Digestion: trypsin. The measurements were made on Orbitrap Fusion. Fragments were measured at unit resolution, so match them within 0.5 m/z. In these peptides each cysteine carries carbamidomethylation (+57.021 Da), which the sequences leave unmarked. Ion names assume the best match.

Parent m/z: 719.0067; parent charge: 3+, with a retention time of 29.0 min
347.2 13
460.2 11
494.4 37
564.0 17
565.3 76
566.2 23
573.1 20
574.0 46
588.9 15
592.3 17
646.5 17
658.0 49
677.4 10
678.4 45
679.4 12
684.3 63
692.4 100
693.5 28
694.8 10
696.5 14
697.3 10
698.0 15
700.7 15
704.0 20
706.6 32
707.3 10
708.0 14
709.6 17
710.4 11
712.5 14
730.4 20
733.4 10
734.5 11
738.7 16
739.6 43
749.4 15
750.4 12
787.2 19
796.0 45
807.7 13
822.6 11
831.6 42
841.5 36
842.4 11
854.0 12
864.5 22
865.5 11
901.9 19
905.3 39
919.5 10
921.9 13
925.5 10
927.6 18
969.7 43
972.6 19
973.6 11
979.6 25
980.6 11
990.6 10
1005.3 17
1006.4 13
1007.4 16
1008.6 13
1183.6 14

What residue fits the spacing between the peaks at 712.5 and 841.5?
The spacing of 129.0 matches glutamate (E), whose residue mass is 129.0.

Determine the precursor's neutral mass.
It is 2153.998 Da, since (m/z − 1.00728) × 3 gives that value.

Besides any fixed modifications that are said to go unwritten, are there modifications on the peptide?
Yes. On the peptide: oxidation on M11.

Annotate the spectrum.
{"347.2": "y_3 +EAK", "494.4": "y_4 +F", "565.3": "y_5 +A", "678.4": "y_6 +I", "749.4": "y_7 +A", "864.5": "y_8 +D", "979.6": "y_9 +D", "564.0": "y_10²⁺ +M[Oxidation]", "1183.6": "y_11 +G", "592.3": "y_11²⁺", "658.0": "y_12²⁺ +M", "807.7": "y_15²⁺ +GLE", "921.9": "y_17²⁺ +ND", "712.5": "b_7", "841.5": "b_8 +E", "972.6": "b_9 +M", "588.9": "b_11²⁺ +GM[Oxidation]", "646.5": "b_12²⁺ +D", "704.0": "b_13²⁺ +D", "739.6": "b_14²⁺ +A", "796.0": "b_15²⁺ +I", "831.6": "b_16²⁺ +A", "905.3": "b_17²⁺ +F", "969.7": "b_18²⁺ +E", "730.4": "b_14-H2O²⁺", "822.6": "b_16-H2O²⁺", "1005.3": "b_19²⁺ or y_19-H2O²⁺", "566.2": "y_5 iso1", "679.4": "y_6 iso1", "842.4": "b_8 iso1", "865.5": "y_8 iso1", "973.6": "b_9 iso1", "980.6": "y_9 iso1"}

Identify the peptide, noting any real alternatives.
- KAINDGLEMGM[Oxidation]DDAIAFEAK, 98%

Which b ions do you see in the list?
b7, b8, b9, b11, b12, b13, b14, b15, b16, b17 and b18.

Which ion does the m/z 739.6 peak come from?
That peak, m/z 739.6, is b_14²⁺: the first 14 residues (KAINDGLEMGMDDA), charge 2+.

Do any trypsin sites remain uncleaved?
Missed cleavage count: 1; located after K1.

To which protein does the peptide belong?
short-chain-enoyl-CoA hydratase (B2M23_01190, A0AAC9QRI4), residues 209 to 228 (other genes whose proteins hold it: 1).